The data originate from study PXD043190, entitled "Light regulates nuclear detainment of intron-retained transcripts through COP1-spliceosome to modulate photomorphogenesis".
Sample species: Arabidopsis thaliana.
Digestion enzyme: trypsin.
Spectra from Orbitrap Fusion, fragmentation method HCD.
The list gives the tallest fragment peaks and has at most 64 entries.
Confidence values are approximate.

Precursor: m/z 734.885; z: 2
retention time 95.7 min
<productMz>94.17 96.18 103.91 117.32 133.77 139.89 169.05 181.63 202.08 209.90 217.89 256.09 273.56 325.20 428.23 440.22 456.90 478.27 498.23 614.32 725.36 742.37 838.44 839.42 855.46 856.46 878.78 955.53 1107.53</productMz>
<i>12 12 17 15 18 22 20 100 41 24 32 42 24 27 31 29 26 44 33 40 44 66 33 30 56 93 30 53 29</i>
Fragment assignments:
428.23: b(7)(2+)
478.27: y(8)(2+)
742.37: b(6)
838.44: y(7)-H2O
855.46: b(7)
856.46: y(7)
955.53: y(8)
Proposed peptides:
1. NGWRVELSHKDK (0.90)
Formula: C64H101N21O19 | Intensity explained: 36% | Measured neutral mass: 1467.755 Da | Residues whose order the peaks leave open: N1-R4, S8-K12